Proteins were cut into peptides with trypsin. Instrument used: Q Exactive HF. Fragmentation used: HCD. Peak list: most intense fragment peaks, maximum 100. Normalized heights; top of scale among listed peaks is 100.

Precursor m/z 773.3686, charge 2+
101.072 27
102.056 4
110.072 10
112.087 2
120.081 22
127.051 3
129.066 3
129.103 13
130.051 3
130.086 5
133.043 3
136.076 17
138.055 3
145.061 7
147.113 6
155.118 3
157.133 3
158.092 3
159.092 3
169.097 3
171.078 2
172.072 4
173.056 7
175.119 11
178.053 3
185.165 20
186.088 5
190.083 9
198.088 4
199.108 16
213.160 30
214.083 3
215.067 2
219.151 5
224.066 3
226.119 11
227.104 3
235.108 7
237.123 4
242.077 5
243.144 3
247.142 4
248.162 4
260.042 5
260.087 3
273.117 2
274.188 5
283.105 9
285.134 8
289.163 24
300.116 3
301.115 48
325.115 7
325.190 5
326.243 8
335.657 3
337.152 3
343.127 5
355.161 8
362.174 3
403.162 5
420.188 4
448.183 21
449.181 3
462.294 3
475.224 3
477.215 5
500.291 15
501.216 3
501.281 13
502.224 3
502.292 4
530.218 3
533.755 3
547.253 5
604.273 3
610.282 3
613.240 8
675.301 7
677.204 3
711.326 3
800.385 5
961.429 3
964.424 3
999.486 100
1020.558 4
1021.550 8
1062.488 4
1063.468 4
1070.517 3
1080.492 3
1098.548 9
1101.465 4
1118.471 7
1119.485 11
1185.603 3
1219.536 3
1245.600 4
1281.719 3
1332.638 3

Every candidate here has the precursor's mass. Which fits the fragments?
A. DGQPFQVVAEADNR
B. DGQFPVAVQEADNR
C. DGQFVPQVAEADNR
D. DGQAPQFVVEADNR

C fits best.

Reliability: confident
Fragment matches: [(101.072, "imm Q"), (102.056, "imm E"), (112.087, "imm R-NH3"), (120.081, "imm F"), (145.061, "a2"), (158.092, "y1-NH3"), (173.056, "b2"), (175.119, "y1"), (273.117, "a3"), (283.105, "b3-H2O"), (289.163, "y2"), (301.115, "b3"), (325.190, "internal-VPQ"), (420.188, "a4"), (448.183, "b4"), (475.224, "y4"), (530.218, "b5-NH3"), (547.253, "b5"), (604.273, "y5"), (675.301, "y6"), (999.486, "y9"), (1098.548, "y10"), (1245.600, "y11")]